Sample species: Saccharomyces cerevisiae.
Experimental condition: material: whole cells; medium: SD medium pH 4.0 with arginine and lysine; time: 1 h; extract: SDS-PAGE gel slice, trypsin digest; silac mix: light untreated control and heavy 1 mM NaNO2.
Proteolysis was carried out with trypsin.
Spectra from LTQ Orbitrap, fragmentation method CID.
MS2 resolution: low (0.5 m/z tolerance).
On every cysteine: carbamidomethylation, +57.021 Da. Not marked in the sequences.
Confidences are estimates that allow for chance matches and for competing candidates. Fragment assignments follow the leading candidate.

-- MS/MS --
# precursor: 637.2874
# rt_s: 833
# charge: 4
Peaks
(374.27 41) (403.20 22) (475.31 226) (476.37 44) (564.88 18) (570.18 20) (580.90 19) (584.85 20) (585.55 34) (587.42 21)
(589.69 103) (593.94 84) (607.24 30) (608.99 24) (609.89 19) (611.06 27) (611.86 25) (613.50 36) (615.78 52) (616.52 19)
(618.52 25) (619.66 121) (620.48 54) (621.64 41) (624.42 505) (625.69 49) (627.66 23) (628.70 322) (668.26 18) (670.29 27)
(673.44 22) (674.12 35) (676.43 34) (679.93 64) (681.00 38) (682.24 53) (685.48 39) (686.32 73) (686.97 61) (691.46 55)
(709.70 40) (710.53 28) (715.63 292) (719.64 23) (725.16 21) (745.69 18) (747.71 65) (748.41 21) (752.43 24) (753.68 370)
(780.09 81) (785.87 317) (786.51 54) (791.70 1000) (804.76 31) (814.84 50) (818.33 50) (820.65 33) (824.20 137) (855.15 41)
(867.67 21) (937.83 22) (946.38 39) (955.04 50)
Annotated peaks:
  374.27 y3
  403.20 b4
  475.31 y4
  476.37 y4 isotope
  628.70 b12(2+)
  715.63 y19(3+)
  753.68 y20(3+) or b14(2+)
  791.70 y21(3+) or b22(3+)
Call: SSNNSNSFTSTKHNSSNNYTQAR
How sure: 99%
Chemical formula: C101H156N36O42 | Error: +1.1 ppm | Backbone bonds with an ion: 4 of 22 | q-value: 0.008 | Neutral mass: 2545.120 Da | Order not shown by the fragments: S1-N4, S5-K12, H13-Y19, Q21-R23